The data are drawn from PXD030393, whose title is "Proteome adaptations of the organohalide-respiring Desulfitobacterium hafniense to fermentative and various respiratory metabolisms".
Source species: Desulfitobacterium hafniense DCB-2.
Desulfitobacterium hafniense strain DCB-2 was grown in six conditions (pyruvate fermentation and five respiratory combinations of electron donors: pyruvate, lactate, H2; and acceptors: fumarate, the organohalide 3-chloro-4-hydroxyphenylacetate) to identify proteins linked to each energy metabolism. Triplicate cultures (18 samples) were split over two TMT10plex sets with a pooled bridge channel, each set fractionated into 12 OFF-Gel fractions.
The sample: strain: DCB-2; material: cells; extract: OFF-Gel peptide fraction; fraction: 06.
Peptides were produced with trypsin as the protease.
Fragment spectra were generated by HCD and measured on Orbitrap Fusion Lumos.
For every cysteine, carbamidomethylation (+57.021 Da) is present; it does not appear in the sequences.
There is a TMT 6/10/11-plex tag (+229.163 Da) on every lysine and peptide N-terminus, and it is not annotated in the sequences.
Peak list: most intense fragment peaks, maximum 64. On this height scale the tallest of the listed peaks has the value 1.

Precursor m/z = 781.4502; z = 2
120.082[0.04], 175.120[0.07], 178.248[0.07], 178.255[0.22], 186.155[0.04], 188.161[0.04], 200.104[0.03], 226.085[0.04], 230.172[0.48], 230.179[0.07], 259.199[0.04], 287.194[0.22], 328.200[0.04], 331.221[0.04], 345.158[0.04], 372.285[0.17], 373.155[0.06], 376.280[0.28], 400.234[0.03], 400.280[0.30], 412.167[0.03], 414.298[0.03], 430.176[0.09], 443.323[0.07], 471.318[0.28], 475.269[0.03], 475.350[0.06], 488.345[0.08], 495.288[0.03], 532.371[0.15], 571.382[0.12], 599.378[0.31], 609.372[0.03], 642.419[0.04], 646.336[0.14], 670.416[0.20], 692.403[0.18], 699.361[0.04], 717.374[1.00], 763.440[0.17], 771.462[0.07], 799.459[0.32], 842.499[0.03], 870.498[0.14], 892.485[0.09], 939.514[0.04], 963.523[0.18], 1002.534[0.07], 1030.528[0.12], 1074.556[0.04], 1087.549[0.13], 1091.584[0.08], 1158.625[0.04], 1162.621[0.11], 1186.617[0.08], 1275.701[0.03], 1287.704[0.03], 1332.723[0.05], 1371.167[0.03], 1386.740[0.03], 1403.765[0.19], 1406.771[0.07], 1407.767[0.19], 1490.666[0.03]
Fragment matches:
- int. AQ, 200.104
- cleaved tag, 230.172
- a1, 259.199
- b1, 287.194
- a2, 372.285
- y1, 376.280
- b2, 400.280
- a3, 443.323
- b3, 471.318
- y2, 475.350
- y3, 532.371
- a4, 571.382
- b4, 599.378
- a5, 642.419
- b5, 670.416
- y4, 692.403
- y5, 763.440
- a6, 771.462
- b6, 799.459
- a7, 842.499
- b7, 870.498
- y6, 892.485
- y7, 963.523
- a8, 1002.534
- b8, 1030.528
- y8-NH3, 1074.556
- b9, 1087.549
- y8, 1091.584
- a10, 1158.625
- y9, 1162.621
- b10, 1186.617
- y10, 1275.701
Suggested sequence: GLAQAEACGVK (0.99)
Chemical formula: C61[13C]8H118N16[15N]2O20S
Precursor mass error: +10.2 ppm
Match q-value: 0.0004
Stretches of unproven order: none